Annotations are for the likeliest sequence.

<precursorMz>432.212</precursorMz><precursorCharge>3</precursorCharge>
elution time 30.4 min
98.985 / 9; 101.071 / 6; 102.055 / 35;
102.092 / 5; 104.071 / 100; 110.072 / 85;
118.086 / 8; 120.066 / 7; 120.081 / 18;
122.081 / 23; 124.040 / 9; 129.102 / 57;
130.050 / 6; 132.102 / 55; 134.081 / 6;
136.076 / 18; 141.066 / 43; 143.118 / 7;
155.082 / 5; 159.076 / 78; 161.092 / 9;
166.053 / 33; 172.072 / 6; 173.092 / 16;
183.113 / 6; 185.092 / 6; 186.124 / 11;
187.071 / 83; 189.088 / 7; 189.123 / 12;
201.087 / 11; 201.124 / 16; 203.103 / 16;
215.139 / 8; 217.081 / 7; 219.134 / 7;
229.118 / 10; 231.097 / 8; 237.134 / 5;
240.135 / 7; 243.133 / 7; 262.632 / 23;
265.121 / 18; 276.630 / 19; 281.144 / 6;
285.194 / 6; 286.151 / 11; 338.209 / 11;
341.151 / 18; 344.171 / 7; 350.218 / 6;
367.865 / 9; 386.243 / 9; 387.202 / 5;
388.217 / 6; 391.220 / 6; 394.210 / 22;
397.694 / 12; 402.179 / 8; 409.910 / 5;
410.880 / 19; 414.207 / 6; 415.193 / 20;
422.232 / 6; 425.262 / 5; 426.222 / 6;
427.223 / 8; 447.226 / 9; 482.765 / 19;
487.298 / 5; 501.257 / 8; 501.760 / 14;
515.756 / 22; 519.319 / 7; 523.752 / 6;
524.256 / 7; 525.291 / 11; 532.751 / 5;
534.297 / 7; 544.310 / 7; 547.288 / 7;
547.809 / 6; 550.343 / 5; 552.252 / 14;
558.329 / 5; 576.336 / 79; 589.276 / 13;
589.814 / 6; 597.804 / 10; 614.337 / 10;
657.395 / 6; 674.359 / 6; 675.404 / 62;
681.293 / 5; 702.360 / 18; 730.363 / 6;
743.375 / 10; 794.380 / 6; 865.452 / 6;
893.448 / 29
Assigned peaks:
y1	166.05
y2	265.12
y3	402.18
y5	614.34
y6	743.38
b2	286.15
b3	415.19
b4	552.25
b4++	276.63
b5	681.29
b5++	341.15
b6	794.38
b6++	397.69
b7	893.45
b7++	447.23
b8++	515.76
y2-CH4SO	201.12
a3	387.20
a4	524.26
a7	865.45
prec-CH4SO+++	410.88
internal-LVH	350.22
immonium E	102.06
immonium H	110.07
Peptide candidates: {"REEHELVHVM[Oxidation]": "99%"}
Modifications: oxidation on M10; Elemental formula: C54H87N17O18S; Calculated mass: 1293.6136 Da; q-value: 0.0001; Protein's organism: Homo sapiens; Precursor neutral mass: 1293.614 Da; Residues whose order the peaks leave open: R1-E2

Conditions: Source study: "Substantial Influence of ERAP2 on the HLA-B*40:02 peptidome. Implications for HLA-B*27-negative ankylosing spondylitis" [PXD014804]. The sample originates from Homo sapiens. No enzymatic digestion preceded the measurement of these peptides. Acquired on Q Exactive with HCD.